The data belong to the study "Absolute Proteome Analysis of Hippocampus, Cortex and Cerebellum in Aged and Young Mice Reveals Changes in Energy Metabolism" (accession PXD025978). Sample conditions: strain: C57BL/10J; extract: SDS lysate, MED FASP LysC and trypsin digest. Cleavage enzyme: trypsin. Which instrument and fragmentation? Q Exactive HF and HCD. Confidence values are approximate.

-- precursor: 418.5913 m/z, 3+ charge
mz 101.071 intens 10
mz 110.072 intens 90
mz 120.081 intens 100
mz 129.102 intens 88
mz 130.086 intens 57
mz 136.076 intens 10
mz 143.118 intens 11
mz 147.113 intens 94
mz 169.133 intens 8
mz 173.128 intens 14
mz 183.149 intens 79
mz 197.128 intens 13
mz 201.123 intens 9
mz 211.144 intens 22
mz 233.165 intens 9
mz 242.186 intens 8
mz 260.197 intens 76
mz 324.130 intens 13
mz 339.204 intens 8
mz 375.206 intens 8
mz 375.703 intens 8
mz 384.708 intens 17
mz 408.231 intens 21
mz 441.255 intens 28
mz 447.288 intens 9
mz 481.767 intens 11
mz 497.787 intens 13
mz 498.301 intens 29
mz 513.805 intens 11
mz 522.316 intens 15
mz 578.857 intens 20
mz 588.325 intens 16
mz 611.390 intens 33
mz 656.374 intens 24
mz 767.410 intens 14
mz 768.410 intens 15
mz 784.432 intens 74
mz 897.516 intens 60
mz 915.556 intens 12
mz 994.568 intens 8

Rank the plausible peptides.
PLQALRVTDLK
Estimated confidence: very strong, 99%

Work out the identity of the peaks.
imm Q = 101.071 | y1-H2O = 129.102 | y1-NH3 = 130.086 | y1 = 147.113 | a2 = 183.149 | b2 = 211.144 | y2-H2O = 242.186 | y2 = 260.197 | b3 = 339.204 | b9 2+ = 497.787 | y9-NH3 2+ = 513.805 | y9 2+ = 522.316 | y10 2+ = 578.857 | y8 = 915.556 | b9 = 994.568

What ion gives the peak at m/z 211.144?
You are looking at b2 at m/z 211.144, which corresponds to the first 2 residues (PL), charge 1+.

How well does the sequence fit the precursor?
That is an error of +1.4 ppm, since the calculated m/z is 418.5907.

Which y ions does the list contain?
y1, y2, y8, y9 and y10.

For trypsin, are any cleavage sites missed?
1: after R6.